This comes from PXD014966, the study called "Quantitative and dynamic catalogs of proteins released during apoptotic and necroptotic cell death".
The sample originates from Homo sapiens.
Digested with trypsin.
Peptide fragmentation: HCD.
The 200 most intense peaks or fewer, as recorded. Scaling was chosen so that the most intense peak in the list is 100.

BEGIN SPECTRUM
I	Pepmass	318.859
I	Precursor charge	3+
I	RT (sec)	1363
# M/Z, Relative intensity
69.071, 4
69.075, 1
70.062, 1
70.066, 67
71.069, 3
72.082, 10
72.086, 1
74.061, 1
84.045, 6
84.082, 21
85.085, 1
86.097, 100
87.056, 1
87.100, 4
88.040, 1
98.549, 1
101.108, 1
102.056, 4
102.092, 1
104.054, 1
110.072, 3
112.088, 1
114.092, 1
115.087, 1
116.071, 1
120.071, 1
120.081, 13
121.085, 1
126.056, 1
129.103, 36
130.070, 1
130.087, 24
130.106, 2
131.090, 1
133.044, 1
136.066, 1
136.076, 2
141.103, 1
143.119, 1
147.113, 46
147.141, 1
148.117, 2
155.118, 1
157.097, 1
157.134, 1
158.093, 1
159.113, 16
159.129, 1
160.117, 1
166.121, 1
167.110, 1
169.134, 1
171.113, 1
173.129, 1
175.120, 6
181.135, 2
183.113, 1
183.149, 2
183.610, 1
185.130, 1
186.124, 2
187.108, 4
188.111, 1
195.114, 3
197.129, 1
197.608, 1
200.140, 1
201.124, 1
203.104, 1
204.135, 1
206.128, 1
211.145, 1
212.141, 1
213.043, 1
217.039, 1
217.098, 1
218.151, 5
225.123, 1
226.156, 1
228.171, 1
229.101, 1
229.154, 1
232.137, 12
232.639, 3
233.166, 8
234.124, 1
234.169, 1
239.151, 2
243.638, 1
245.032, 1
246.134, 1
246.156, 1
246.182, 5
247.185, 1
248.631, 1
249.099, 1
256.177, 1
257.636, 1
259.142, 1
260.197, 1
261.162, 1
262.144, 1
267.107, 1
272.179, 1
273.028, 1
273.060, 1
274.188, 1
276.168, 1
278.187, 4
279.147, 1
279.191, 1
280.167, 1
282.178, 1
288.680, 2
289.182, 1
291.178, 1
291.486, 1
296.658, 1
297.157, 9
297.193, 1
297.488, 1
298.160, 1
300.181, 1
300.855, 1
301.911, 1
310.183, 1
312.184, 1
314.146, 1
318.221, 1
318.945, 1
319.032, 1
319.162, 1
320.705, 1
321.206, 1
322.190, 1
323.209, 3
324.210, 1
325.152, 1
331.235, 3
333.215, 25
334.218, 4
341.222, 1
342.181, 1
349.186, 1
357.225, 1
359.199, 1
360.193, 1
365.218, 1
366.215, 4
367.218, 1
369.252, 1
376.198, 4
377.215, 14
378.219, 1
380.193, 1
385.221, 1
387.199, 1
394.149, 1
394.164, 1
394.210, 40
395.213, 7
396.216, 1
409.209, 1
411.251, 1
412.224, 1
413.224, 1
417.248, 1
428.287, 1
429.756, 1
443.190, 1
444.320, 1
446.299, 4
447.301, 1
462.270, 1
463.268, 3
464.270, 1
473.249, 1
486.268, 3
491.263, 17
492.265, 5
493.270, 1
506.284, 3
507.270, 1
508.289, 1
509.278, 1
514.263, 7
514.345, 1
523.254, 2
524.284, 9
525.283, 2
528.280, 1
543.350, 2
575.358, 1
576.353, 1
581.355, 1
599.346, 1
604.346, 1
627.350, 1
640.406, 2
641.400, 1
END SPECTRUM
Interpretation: EGKPPISVK
Estimated probability: 0.99
Mods: none; Molecular formula: C43H75N11O13; Calculated mass: 953.5546 Da; Share of listed intensity explained: 72%
Peak assignments: 70.066 [immonium P], 71.069 [immonium P M+1], 72.082 [immonium V], 74.061 [y1++], 84.045 [immonium E-H2O], 84.082 [immonium K-NH3], 85.085 [immonium K-NH3 M+1], 86.097 [immonium L/I], 87.100 [immonium L/I M+1], 101.108 [immonium K], 102.056 [a1], 129.103 [y1-H2O], 130.087 [y1-NH3], 130.106 [y1-H2O M+1], 131.090 [y1-NH3 M+1], 147.113 [y1], 148.117 [y1 M+1], 159.113 [int. SV-CO], 160.117 [int. SV-CO M+1], 167.110 [y3++], 173.129 [int. IS-CO], 183.113 [int. IS-H2O], 183.149 [int. PI-CO], 186.124 [int. GK], 187.108 [int. SV], 188.111 [int. SV M+1], 195.114 [int. PP], 197.608 [b4-H2O++], 201.124 [int. IS], 211.145 [int. PI], 226.156 [int. KP], 228.171 [y2-H2O], 229.154 [y2-NH3], 246.134 [b5-H2O++], 246.182 [y2], 247.185 [y2 M+1], 272.179 [y5++], 297.157 [b3-H2O], 298.160 [b3-H2O M+1], 320.705 [y6++], 321.206 [y6++ M+1], 323.209 [int. KPP], 324.210 [int. KPP M+1], 333.215 [y3], 334.218 [y3 M+1], 394.210 [b4-H2O], 395.213 [b4-H2O M+1], 396.216 [b4-H2O M+2], 412.224 [b4], 413.224 [b4 M+1], 428.287 [y4-H2O], 446.299 [y4], 447.301 [y4 M+1], 491.263 [b5-H2O], 492.265 [b5-H2O M+1], 493.270 [b5-H2O M+2], 509.278 [b5], 543.350 [y5], 604.346 [b6-H2O], 640.406 [y6]